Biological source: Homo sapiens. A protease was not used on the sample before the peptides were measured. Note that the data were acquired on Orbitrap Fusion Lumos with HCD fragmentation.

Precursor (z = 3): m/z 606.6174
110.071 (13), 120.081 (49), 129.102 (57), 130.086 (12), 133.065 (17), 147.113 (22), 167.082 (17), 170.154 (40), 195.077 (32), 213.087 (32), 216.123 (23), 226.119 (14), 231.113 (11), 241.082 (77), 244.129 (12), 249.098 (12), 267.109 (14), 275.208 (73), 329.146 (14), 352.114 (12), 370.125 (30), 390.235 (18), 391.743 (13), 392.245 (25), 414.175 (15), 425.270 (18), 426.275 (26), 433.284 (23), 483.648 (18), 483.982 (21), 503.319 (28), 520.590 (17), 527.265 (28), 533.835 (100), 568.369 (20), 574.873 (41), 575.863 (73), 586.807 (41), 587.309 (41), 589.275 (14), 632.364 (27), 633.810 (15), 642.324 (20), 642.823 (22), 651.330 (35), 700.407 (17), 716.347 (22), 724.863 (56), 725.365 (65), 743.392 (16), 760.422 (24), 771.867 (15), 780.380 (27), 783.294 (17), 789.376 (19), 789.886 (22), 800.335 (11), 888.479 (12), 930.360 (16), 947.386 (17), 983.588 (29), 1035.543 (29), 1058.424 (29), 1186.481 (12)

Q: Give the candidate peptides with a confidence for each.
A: (pyro)-QEEFEHFQQELDKK [secure]

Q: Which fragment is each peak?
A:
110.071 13 immonium H
120.081 49 immonium F
129.102 57 y1-18
130.086 12 y1-17
133.065 17 ?
147.113 22 y1
167.082 17 ?
170.154 40 ?
195.077 32 ?
213.087 32 a2
216.123 23 ?
226.119 14 ?
231.113 11 ?
241.082 77 b2
244.129 12 internal DK
249.098 12 internal EH-18
267.109 14 internal EH
275.208 73 y2
329.146 14 ?
352.114 12 b3-18
370.125 30 b3
390.235 18 y3
391.743 13 ?
392.245 25 ?
414.175 15 internal FEH
425.270 18 ?
426.275 26 ?
433.284 23 ?
483.648 18 ?
483.982 21 ?
503.319 28 y4
520.590 17 ?
527.265 28 ?
533.835 100 ?
568.369 20 ?
574.873 41 ?
575.863 73 ?
586.807 41 y9^2+
587.309 41 y9^2+ iso1
589.275 14 ?
632.364 27 y5
633.810 15 ?
642.324 20 y10-18^2+
642.823 22 y10-18^2+ iso1
651.330 35 y10^2+
700.407 17 ?
716.347 22 y11-17^2+
724.863 56 y11^2+
725.365 65 y11^2+ iso1
743.392 16 y6-17
760.422 24 y6
771.867 15 ?
780.380 27 y12-18^2+
783.294 17 b6
789.376 19 y12^2+
789.886 22 ?
800.335 11 ?
888.479 12 y7
930.360 16 b7
947.386 17 ?
983.588 29 ?
1035.543 29 y8
1058.424 29 b8
1186.481 12 b9

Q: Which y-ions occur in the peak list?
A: y1, y2, y3, y4, y5, y6, y7, y8, y9, y10, y11 and y12.

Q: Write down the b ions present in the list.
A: b2, b3, b6, b7, b8 and b9.

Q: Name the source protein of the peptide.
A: Protein ERGIC-53 (LMAN1, P49257), residues 290 to 303.

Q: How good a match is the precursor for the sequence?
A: From the calculated m/z, 606.6162, an error of +2.0 ppm follows.